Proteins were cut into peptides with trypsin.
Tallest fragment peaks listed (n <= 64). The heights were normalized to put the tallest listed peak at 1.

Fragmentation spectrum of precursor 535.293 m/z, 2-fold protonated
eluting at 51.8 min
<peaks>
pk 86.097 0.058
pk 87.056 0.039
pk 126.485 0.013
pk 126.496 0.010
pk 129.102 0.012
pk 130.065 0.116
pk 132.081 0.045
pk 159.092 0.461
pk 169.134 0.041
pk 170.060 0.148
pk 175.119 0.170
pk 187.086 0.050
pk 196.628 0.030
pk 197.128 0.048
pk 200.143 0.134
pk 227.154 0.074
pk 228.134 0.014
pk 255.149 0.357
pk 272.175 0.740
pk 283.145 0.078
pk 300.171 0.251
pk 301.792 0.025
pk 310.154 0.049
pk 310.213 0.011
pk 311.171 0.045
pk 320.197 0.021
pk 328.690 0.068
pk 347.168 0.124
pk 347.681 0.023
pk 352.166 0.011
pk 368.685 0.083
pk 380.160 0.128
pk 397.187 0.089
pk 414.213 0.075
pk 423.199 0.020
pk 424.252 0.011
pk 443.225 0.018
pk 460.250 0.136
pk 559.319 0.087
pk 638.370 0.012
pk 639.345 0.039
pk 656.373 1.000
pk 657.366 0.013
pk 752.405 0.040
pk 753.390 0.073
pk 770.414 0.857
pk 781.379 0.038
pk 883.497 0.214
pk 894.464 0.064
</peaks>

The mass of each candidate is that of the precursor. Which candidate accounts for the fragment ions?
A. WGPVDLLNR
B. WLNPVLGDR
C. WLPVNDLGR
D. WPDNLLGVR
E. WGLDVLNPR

Answer B: WLNPVLGDR.

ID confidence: 99%
Fragment matches:
| m/z | ion |
|---|---|
| 86.10 | immonium L/I |
| 87.06 | immonium N |
| 159.09 | immonium W |
| 169.13 | PV-CO internal |
| 175.12 | y1 |
| 197.13 | PV internal |
| 228.13 | LN internal |
| 272.18 | a2 |
| 300.17 | b2 |
| 310.21 | PVL internal |
| 311.17 | NPV internal |
| 328.69 | y6++ |
| 347.17 | y3 |
| 397.19 | b3-NH3 |
| 414.21 | b3 |
| 424.25 | LNPV internal |
| 443.23 | y4-NH3 |
| 460.25 | y4 |
| 559.32 | y5 |
| 639.35 | y6-NH3 |
| 656.37 | y6 |
| 752.41 | y7-H2O |
| 753.39 | y7-NH3 |
| 770.41 | y7 |
| 883.50 | y8 |